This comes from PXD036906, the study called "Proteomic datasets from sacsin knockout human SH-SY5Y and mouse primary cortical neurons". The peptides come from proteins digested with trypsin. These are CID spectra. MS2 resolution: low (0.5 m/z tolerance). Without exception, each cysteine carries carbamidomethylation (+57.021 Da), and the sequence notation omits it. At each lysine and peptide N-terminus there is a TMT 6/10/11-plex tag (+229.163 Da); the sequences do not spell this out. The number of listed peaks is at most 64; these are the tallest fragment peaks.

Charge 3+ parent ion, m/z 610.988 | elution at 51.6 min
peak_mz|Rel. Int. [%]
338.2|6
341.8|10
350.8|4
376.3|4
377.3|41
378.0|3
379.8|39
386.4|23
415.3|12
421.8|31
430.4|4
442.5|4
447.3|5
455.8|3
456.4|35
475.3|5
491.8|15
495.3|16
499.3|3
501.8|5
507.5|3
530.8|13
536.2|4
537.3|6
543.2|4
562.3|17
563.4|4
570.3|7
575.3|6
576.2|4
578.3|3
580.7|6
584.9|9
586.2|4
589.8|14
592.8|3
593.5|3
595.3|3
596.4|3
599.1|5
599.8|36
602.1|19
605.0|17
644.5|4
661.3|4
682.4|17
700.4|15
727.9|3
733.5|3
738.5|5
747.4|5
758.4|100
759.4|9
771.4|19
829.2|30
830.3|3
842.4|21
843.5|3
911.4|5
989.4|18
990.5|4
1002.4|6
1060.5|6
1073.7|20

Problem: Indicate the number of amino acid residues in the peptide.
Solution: Length: 16 residues.

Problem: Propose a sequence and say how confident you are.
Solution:
- VLGGGSAACAPVSHYR	99%

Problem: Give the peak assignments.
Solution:
y_2: 338.2
y_3: 475.3
y_4: 562.3
y_5: 661.3
y_6: 758.4
y_6²⁺: 379.8
y_7²⁺: 415.3
y_8: 989.4
y_8²⁺: 495.3
y_9: 1060.5
y_9²⁺: 530.8
b_3: 499.3
b_6: 700.4
b_7: 771.4
b_7²⁺: 386.4
b_8: 842.4
b_8²⁺: 421.8
b_9: 1002.4
b_10²⁺: 537.3
b_14²⁺: 747.4
b_5-H2O: 595.3
b_6-H2O: 682.4
b_15²⁺ or y_7: 829.2
p-H2O³⁺: 605.0
y_4 isotope: 563.4
y_6 isotope: 759.4
b_8 isotope: 843.5
y_8 isotope: 990.5

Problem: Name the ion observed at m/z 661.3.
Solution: The annotation at m/z 661.3 is y_5, which stands for the last 5 residues (VSHYR), charge 1+.